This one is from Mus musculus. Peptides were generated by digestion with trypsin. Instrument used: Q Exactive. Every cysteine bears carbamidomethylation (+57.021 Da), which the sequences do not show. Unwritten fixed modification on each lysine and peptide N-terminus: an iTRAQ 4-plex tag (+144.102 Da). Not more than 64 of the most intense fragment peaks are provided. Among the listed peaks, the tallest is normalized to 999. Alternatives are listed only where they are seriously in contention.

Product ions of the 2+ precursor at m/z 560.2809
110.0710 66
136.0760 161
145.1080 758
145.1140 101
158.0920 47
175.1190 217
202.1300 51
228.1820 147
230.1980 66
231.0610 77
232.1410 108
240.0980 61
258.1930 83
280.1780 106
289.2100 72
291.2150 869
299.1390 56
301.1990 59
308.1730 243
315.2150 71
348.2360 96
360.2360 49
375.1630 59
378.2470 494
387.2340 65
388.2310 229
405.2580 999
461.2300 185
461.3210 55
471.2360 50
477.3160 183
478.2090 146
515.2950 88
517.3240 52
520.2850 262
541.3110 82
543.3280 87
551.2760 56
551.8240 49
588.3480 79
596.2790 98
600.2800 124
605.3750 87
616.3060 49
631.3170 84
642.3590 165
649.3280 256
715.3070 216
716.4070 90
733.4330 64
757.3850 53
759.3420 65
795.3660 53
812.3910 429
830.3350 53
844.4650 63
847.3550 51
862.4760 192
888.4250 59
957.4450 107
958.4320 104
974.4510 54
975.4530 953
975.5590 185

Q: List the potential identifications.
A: SMDTYSK
Estimated probability: 0.99
Other contenders: nothing close

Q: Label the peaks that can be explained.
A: 291.2150 -> y1; 145.1080 -> cleaved tag; 378.2470 -> y2; 642.3590 -> y4; 136.0760 -> Y immonium; 478.2090 -> b3; 232.1410 -> b1; 541.3110 -> y3; 888.4250 -> y6; 551.2760 -> precursor-H2O^2+; 757.3850 -> y5; 360.2360 -> y2-H2O

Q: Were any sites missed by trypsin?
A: It has none.

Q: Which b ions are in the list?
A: b1 and b3.

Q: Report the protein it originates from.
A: Guided entry of tail-anchored proteins factor CAMLG (Camlg, P49070), residues 258 to 264 (not unique: other genes encoding it, 1).